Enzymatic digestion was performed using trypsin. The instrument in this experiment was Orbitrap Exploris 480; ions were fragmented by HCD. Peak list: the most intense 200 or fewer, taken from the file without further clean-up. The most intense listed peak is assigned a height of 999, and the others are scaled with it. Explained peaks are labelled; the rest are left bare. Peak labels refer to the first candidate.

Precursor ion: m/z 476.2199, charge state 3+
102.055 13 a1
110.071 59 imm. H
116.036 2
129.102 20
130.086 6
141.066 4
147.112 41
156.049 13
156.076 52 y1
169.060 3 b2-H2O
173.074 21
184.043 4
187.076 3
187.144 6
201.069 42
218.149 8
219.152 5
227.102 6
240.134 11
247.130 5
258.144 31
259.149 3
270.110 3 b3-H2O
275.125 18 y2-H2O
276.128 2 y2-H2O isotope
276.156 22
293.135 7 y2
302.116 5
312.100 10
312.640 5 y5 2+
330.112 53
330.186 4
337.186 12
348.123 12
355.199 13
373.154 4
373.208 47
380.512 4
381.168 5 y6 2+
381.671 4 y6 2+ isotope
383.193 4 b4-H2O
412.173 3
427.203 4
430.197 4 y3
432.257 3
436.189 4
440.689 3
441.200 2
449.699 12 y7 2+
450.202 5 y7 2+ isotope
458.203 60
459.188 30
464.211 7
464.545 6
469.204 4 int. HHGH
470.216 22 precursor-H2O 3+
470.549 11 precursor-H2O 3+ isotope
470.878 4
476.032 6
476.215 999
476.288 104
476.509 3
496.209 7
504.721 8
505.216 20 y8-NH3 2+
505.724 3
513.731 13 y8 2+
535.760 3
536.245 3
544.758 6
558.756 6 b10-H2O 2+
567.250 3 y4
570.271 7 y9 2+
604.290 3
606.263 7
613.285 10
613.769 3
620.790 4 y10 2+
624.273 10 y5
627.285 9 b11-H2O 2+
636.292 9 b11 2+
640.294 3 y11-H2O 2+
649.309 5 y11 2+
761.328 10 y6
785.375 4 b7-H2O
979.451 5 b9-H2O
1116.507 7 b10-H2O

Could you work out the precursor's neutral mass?
1425.638 Da, calculated as (m/z − 1.00728) × 3.

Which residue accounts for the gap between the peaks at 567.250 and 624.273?
Subtraction gives 57.023, which matches the residue mass of glycine (G) (57.021).

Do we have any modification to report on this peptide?
No reportable modification.

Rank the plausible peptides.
{"EGTIQHHGHHHH": "very high, 99%"}

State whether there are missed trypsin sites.
Count: 0.

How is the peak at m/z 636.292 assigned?
The signal at m/z 636.292 corresponds to b11 2+, namely the first 11 residues (EGTIQHHGHHH), charge 2+.

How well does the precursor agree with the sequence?
Calculated m/z: 476.2206; error: -1.4 ppm.

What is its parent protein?
Hydrogenase accessory protein HypB (Amuc_1398, B2UKU9), residues 235 to 246.